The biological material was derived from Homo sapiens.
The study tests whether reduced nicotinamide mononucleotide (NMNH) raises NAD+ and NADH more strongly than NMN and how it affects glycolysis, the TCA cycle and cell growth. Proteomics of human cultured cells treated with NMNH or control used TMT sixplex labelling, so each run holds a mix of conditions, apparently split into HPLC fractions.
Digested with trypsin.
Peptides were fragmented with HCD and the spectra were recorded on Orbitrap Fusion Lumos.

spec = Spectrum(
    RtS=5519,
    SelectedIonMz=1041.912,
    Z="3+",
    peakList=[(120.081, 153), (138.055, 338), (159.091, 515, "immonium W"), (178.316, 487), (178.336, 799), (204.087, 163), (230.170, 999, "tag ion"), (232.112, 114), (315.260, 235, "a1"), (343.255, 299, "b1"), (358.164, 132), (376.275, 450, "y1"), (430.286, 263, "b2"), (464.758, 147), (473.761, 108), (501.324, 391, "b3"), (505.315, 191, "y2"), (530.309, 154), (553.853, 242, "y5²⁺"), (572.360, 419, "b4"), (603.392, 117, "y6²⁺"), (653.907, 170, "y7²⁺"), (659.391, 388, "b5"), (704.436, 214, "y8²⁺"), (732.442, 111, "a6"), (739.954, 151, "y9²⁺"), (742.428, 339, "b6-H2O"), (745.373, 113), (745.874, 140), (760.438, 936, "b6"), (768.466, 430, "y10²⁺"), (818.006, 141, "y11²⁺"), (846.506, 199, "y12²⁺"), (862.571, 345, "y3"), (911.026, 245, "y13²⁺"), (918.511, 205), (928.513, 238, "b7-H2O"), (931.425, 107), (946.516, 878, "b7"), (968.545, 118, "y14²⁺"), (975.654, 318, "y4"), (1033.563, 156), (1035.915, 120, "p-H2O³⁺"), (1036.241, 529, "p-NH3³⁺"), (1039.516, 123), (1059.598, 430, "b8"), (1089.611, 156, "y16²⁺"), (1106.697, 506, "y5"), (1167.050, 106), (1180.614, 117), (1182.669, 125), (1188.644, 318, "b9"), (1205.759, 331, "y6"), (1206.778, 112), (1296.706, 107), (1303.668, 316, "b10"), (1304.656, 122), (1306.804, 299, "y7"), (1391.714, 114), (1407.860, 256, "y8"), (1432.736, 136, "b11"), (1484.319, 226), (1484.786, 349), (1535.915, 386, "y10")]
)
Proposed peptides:
* [TMT6plex]-LSAASTWLEDEGVGATTVMLK[TMT6plex]EK[TMT6plex] - 99%
PTMs: a TMT 6/10/11-plex tag on the N-terminus, a TMT 6/10/11-plex tag on K21 and a TMT 6/10/11-plex tag on K23
Formula: C130[13C]12H234N29[15N]3O43S
Monoisotopic mass: 3122.7142 Da
Bond coverage: 22 of 22
Order not fixed by the main ion series: none